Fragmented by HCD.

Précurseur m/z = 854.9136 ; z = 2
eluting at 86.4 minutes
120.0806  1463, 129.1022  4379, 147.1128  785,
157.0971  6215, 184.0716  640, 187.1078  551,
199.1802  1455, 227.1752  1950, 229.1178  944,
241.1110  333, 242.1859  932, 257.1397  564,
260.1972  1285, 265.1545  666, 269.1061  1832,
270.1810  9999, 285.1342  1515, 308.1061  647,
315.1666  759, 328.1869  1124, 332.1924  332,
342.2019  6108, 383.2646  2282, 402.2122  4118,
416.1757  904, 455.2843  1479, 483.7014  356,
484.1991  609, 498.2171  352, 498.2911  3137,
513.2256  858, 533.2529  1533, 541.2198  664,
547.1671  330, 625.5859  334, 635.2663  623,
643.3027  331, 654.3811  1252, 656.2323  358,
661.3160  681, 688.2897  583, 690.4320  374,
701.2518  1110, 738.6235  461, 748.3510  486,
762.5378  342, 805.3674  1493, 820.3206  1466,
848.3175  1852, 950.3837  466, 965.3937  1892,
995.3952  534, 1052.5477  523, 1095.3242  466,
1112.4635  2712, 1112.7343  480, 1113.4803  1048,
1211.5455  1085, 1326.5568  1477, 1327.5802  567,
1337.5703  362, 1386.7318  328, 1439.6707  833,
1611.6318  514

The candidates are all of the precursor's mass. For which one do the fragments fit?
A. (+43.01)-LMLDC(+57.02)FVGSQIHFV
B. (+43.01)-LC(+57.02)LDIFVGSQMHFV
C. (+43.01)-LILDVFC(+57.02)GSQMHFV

Answer: C ((+43.01)-LILDVFC(+57.02)GSQMHFV).

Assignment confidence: firm, 99%
Annotation: 265.1545: y2, 402.2122: y3, 533.2529: y4, 661.3160: y5, 748.3510: y6, 805.3674: y7, 965.3937: y8, 1112.4635: y9, 1211.5455: y10, 1326.5568: y11, 157.0971: b1, 270.1810: b2, 383.2646: b3, 498.2911: b4, 129.1022: a1, 242.1859: a2, 199.1802: internal IL-CO, 227.1752: internal IL, 229.1178: internal LD, 241.1110: internal MH-CO, 257.1397: internal HF-CO, 269.1061: internal MH, 285.1342: internal HF, 308.1061: internal FC(+57.02), 328.1869: internal LDV, 342.2019: internal ILD, 416.1757: internal MHF, 484.1991: internal SQMH, 120.0806: Imm-F